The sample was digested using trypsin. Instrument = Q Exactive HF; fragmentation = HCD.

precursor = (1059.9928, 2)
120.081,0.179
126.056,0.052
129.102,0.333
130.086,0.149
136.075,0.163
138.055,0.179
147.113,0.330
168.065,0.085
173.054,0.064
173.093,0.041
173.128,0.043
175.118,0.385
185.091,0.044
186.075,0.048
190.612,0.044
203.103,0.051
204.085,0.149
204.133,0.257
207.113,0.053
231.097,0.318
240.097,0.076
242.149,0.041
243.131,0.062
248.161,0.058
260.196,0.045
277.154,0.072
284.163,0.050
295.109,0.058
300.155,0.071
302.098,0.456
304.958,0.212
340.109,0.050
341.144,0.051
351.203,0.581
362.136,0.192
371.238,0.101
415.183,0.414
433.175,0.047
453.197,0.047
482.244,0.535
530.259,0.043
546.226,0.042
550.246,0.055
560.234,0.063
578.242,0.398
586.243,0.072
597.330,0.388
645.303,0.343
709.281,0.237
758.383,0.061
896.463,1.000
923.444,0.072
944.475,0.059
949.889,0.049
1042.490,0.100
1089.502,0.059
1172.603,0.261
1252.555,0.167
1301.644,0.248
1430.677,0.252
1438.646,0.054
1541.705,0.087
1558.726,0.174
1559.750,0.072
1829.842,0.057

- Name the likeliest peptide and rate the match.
  #1 TEMAQQEEIYPAMPEPVR, very high

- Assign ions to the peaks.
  {"y8": 896.463, "y5": 597.330, "y1": 175.118, "b2": 231.097, "y10": 1172.603, "y12": 1430.677, "y11": 1301.644, "b3": 362.136, "y13": 1558.726, "immonium Y": 136.075, "y3": 371.238, "y9-NH3": 1042.490, "y13-NH3": 1541.705, "a2": 203.103, "b4": 433.175, "y9++": 530.259}